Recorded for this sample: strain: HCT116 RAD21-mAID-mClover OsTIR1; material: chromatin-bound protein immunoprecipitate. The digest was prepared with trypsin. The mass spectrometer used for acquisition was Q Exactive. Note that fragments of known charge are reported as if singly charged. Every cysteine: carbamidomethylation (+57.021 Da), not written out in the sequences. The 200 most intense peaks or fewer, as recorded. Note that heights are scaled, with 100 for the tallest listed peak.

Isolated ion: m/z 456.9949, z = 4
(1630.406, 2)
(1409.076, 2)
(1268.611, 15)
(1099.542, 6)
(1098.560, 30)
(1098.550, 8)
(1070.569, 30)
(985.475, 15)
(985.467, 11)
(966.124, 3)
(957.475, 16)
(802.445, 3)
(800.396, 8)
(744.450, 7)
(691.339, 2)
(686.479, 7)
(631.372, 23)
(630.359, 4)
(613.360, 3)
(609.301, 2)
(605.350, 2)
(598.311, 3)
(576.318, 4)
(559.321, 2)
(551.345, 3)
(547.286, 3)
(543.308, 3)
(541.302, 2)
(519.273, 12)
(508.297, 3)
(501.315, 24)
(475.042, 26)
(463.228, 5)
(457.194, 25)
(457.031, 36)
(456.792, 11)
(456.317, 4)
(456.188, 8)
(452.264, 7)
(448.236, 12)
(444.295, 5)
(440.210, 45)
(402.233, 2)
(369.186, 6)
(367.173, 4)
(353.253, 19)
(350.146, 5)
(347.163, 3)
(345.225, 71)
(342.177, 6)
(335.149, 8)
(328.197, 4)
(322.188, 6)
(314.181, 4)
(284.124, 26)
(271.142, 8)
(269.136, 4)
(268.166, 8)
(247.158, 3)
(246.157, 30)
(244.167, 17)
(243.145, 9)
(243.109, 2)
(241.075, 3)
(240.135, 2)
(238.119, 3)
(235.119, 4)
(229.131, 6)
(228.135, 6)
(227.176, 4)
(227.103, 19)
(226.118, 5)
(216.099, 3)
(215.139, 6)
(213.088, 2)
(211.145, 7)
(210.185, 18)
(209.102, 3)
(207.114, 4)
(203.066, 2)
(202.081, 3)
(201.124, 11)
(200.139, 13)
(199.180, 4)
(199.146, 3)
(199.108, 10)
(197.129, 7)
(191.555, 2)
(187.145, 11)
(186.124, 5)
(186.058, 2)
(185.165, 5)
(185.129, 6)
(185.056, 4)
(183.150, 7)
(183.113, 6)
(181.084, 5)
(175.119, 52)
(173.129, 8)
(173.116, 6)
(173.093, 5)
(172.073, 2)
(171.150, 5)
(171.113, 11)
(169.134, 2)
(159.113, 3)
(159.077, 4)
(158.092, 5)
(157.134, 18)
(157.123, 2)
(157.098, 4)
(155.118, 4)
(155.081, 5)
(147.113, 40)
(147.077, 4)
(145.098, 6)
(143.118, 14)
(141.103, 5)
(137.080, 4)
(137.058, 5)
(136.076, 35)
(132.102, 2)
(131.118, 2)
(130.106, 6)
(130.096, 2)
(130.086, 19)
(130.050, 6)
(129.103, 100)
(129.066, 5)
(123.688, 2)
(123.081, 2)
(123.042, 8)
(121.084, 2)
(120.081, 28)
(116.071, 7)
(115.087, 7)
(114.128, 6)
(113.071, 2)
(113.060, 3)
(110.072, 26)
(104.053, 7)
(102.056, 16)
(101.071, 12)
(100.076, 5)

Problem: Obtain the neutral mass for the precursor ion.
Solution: 1823.950 Da. Working: subtract the proton mass 1.00728 from the m/z, then multiply by 4.

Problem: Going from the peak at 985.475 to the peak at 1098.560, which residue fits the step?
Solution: The gap equals 113.085 and corresponds to leucine or isoleucine (L/I), which has a residue mass of 113.084.

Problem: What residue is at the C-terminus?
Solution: Arginine, written R.

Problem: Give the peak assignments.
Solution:
- 175.119: y1
- 246.157: y2
- 345.225: y3
- 173.116: y3^2
- 444.295: y4
- 501.315: y5
- 630.359: y6
- 985.475: b8
- 1098.560: b9
- 598.311: b10^2
- 691.339: b12^2
- 158.092: y1-NH3
- 229.131: y2-NH3
- 328.197: y3-NH3
- 203.066: a2
- 957.475: a8
- 1070.569: a9
- 284.124: internal-PEG
- 102.056: immonium E
- 120.081: immonium F
- 121.084: immonium F isotope
- 247.158: y2 isotope

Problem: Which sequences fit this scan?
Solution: {"DDKERPPFIPEGVVAR": "99%"}

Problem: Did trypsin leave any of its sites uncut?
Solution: 1, C-terminal to K3.

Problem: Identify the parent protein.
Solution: GTP-binding protein 4 (GTPBP4, Q9BZE4), residues 369 to 384.

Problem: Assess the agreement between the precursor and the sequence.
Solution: Taking 456.9955 as the calculated m/z, the error equals -1.4 ppm.